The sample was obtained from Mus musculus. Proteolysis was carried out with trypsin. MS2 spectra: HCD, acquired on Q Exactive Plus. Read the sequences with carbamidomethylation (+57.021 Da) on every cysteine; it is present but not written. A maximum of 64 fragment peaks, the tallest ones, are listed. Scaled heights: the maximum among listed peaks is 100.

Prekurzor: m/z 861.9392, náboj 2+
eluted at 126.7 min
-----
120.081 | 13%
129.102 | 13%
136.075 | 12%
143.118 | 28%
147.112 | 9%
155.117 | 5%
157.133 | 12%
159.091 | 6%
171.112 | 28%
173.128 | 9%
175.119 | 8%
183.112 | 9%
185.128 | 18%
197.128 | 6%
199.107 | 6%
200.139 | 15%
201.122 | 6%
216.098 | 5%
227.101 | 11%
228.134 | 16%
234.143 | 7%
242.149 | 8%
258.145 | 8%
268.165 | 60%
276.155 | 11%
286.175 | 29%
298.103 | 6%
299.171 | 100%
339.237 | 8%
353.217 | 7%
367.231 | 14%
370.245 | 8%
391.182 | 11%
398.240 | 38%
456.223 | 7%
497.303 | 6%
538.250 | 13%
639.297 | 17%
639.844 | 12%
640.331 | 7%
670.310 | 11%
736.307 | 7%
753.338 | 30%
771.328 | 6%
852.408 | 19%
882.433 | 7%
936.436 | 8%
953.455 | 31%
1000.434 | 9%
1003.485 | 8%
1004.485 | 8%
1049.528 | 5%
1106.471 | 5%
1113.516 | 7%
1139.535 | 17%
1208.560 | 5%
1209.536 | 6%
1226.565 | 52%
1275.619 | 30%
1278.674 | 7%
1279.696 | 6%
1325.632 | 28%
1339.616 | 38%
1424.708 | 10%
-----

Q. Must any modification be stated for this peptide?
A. The answer is no.

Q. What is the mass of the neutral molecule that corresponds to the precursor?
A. (m/z − 1.00728) × 2 = 1721.864 Da.

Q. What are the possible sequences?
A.
  GIQVVSWTVNTFDEK (confidence 99%)

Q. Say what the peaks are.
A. 120.081 F immonium, 129.102 y1-H2O, 143.118 a2, 147.112 y1, 159.091 W immonium, 171.112 b2, 173.128 internal TV-CO, 183.112 internal TV-H2O, 200.139 internal QV-CO, 201.122 internal TV, 216.098 internal NT, 228.134 internal QV, 242.149 internal IQ, 258.145 y2-H2O, 268.165 internal VVS-H2O, 276.155 y2, 286.175 internal VVS, 299.171 b3, 370.245 a4, 391.182 y3, 398.240 b4, 497.303 b5, 538.250 y4, 639.297 y5, 736.307 y6-NH3, 753.338 y6, 852.408 y7, 936.436 y8-NH3, 953.455 y8, 1139.535 y9, 1208.560 y10-H2O, 1209.536 y10-NH3, 1226.565 y10, 1325.632 y11, 1424.708 y12

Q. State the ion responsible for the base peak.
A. You are looking at b3 at m/z 299.171, which corresponds to the first 3 residues (GIQ), charge 1+.

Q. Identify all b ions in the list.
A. b2, b3, b4 and b5.